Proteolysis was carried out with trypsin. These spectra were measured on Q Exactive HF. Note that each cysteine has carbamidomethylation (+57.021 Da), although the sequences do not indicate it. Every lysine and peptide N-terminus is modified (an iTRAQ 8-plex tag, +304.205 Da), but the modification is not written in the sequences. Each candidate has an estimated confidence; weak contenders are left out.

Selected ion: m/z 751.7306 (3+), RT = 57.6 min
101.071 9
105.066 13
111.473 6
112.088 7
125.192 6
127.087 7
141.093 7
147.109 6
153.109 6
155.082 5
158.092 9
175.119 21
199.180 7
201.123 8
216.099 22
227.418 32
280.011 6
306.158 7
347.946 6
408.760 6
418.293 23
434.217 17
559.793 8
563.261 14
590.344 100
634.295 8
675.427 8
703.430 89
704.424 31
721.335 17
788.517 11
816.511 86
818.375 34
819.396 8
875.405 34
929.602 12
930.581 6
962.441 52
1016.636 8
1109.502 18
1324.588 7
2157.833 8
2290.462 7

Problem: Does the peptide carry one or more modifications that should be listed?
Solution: No, nothing to report.

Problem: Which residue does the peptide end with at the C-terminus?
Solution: R (arginine).

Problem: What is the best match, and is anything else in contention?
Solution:
1. LGDLLISQFSGPSAEQMR (confidence 0.99)

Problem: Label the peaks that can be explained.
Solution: 590.34 [b3] | 703.43 [b4] | 816.51 [b5] | 962.44 [y9] | 818.38 [y7] | 875.41 [y8] | 418.29 [b1] | 216.10 [int(SQ)] | 175.12 [y1] | 1109.50 [y10] | 721.34 [y6] | 434.22 [y3] | 563.26 [y4] | 929.60 [b6] | 788.52 [a5] | 101.07 [Imm-Q] | 158.09 [y1-17] | 634.30 [y5] | 1016.64 [b7] | 201.12 [int(IS)] | 306.16 [y2] | 127.09 [int(GP-28)] | 1324.59 [y12] | 112.09 [Imm-R-17] | 155.08 [int(GP)]

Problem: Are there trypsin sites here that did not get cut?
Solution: Zero missed sites.

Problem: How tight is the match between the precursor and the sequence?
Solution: Against the calculated m/z of 751.7332, the error is -3.5 ppm.